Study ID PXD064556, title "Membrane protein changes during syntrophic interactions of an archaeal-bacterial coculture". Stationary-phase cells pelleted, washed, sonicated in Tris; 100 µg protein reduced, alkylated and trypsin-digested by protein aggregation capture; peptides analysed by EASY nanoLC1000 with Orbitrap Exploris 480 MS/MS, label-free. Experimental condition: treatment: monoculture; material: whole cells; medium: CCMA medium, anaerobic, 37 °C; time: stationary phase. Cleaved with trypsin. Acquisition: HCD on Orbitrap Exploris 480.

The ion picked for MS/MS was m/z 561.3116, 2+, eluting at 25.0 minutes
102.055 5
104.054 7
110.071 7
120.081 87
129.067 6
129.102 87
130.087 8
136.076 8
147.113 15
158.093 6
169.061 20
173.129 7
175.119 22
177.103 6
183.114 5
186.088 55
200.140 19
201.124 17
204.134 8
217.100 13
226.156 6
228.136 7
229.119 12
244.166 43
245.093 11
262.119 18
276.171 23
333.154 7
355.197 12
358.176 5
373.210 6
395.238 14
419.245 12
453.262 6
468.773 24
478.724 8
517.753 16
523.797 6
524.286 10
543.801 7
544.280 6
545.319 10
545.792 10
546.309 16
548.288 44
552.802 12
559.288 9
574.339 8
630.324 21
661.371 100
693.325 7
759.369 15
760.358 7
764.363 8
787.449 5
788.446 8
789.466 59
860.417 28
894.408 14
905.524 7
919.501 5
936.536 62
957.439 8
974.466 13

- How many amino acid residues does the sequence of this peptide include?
  Residue count: 9.

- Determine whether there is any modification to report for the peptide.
  No.

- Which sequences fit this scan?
  - GQFKIEMIR (confidence 99%)

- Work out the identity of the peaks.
  175.12 y1
419.25 y3
548.29 y4
661.37 y5
789.47 y6
395.24 y6 2+
936.54 y7
468.77 y7 2+
186.09 b2
333.15 b3
574.34 b5
919.50 y7-NH3
523.80 y8-H2O 2+
524.29 y8-NH3 2+
169.06 b2-NH3
158.09 a2
552.80 precursor-NH3 2+
276.17 FK internal
102.06 E immonium
104.05 M immonium
120.08 F immonium

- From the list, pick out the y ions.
  y1, y3, y4, y5, y6 and y7.

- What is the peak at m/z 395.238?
  m/z 395.238 represents y6 2+, namely the last 6 residues (KIEMIR), charge 2+.

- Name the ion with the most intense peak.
  The m/z 661.371 peak is y5, meaning the last 5 residues (IEMIR), charge 1+.

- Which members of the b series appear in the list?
  b2, b3 and b5.